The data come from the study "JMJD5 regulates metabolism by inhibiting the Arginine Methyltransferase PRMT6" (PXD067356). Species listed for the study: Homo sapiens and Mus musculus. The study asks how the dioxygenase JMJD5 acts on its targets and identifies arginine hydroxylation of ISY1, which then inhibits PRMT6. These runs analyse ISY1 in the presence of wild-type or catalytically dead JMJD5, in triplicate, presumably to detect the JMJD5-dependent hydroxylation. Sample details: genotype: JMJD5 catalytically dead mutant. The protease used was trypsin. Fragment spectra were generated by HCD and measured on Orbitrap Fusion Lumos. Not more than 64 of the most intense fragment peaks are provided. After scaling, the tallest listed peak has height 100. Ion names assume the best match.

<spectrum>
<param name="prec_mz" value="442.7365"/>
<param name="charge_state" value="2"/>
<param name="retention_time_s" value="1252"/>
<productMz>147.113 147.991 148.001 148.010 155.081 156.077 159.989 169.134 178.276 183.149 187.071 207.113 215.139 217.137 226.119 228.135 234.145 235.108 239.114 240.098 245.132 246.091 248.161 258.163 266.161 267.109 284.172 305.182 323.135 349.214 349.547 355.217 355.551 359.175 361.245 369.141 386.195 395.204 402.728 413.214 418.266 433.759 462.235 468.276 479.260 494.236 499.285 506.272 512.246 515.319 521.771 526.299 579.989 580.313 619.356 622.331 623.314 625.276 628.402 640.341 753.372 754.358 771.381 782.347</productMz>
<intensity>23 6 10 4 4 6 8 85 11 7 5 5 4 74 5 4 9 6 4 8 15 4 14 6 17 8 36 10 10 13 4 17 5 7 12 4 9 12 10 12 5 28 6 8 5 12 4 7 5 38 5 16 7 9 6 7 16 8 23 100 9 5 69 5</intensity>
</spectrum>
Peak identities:
147.11  y1 +K
284.17  y2 +H
413.21  y3 +E
526.30  y4 +L
640.34  y5 +N
771.38  y6 +M
386.20  y6(2+)
245.13  b2 +LM
359.18  b3 +N
266.16  y2-H2O
395.20  y3-H2O
622.33  y5-H2O
623.31  y5-NH3
753.37  y6-H2O
754.36  y6-NH3
217.14  a2
228.14  NL internal
239.11  EH-CO internal
246.09  MN internal
267.11  EH internal
494.24  NLEH internal
Candidate peptides:
1. LMNLEHK (99%)
PTMs: none; Calculated mass: 883.4586 Da; Precursor error: -0.1 ppm; Bond coverage: 6 of 6; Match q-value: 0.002; Precursor neutral mass: 883.458 Da